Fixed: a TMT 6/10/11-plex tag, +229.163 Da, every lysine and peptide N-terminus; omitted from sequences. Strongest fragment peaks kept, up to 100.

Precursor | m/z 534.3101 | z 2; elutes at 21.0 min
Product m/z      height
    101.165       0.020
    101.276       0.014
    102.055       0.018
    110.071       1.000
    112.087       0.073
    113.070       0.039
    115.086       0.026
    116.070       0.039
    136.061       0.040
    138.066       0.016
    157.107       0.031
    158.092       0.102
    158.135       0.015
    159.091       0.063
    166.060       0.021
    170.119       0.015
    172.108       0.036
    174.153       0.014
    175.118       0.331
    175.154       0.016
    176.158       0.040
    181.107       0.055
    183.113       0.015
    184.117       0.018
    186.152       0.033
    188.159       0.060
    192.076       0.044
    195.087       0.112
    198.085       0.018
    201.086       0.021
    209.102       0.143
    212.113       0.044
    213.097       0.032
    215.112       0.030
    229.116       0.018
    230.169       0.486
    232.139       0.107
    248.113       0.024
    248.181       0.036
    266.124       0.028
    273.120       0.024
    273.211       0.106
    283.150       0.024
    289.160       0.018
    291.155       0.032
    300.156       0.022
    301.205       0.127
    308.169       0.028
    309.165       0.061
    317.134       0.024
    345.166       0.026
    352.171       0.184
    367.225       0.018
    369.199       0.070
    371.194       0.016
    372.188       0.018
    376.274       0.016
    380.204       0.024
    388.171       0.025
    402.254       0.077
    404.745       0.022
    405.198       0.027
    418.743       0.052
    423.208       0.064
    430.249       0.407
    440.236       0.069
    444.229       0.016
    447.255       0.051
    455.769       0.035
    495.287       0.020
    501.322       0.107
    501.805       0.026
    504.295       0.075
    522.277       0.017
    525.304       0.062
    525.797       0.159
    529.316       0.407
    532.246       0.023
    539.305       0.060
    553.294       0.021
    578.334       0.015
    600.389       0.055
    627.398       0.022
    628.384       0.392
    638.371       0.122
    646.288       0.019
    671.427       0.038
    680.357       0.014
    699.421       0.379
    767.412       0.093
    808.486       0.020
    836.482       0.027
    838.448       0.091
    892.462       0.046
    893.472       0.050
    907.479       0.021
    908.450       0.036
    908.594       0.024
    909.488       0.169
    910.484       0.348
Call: AEVVAHGR, probability 0.90
Molecular formula: C43[13C]4H79N14[15N]O13; Calculated mass: 1066.6086 Da; Precursor error: -2.8 ppm; Matched intensity: 72%; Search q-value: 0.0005
Labelled peaks: imm E = 102.055, imm H = 110.071, imm R-NH3 = 112.087, y1-H2O = 157.107, y1-NH3 = 158.092, y1 = 175.118, int. AH-CO = 181.107, int. HG = 195.087, int. AH = 209.102, y2-NH3 = 215.112, int. EV = 229.116, whole tag = 230.169, y2 = 232.139, int. AHG = 266.124, a1 = 273.211, b1 = 301.205, int. VAH = 308.169, y3-NH3 = 352.171, y3 = 369.199, a2 = 402.254, b6^2+ = 418.743, y4-NH3 = 423.208, b2 = 430.249, y4 = 440.236, b7^2+ = 447.255, a3 = 501.322, y5-NH3 = 522.277, precursor-H2O^2+ = 525.304, precursor-NH3^2+ = 525.797, b3 = 529.316, y5 = 539.305, a4 = 600.389, b4 = 628.384, y6 = 638.371, a5 = 671.427, b5 = 699.421, y7 = 767.412, a6 = 808.486, b6 = 836.482

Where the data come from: A single TMT-labelled proteomics run of an Erwinia sample, apparently testing acquisition settings (Top10 HCD, isolation width 2, stepped collision energy 45, 60 min gradient). Digestion enzyme: trypsin. Fragmentation type: HCD.